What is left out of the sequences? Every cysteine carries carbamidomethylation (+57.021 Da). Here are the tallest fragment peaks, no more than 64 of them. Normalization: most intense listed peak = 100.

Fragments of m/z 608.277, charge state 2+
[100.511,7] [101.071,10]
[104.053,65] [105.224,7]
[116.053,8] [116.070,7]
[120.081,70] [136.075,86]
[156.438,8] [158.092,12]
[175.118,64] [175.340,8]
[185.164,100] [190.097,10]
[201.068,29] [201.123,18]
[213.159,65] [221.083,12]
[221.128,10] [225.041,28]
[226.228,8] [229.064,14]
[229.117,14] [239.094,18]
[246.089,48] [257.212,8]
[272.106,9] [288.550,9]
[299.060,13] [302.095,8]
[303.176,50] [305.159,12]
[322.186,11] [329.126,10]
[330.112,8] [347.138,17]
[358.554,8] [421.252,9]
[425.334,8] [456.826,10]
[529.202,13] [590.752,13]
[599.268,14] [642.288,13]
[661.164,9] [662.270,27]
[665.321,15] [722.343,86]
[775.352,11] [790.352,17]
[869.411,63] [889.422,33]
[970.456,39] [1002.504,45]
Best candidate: MNTFGDEVFR
ID confidence: very high, 99%
Other possibilities: none close
Modifications: none; Molecular formula: C53H78N14O17S; Theoretical neutral mass: 1214.5390 Da; Bonds covered: 7 of 9; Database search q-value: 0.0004; From protein: BMA-LAM-2, isoform d (bma-lam-2, A0A0J9XNX7); Position in protein: 269-278; Species: Brugia malayi; Precursor neutral mass: 1214.539 Da; Residues the ladder does not order: M1-N2, D6-E7
Labelled peaks: 175.118 is y1, 322.186 is y2, 421.252 is y3, 665.321 is y5, 722.343 is y6, 869.411 is y7, 970.456 is y8, 246.089 is b2, 347.138 is b3, 158.092 is y1-NH3, 305.159 is y2-NH3, 229.064 is b2-NH3, 329.126 is b3-H2O, 330.112 is b3-NH3, 599.268 is precursor-H2O²⁺, 201.123 is EV-CO internal, 229.117 is EV internal, 302.095 is GDE internal, 104.053 is imm(M), 120.081 is imm(F)

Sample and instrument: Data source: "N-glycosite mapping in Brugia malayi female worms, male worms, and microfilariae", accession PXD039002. Biological source: Brugia malayi. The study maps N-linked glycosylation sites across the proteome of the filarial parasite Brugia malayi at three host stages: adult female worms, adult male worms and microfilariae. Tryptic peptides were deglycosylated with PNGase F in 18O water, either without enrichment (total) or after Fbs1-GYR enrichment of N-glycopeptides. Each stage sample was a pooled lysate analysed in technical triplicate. Sample conditions: material: whole worms; time: adult female; treatment: PNGase F deglycosylation in 18O water; extract: total tryptic peptides (no enrichment). The proteins had been digested by trypsin. Run on Q Exactive, fragmented with HCD.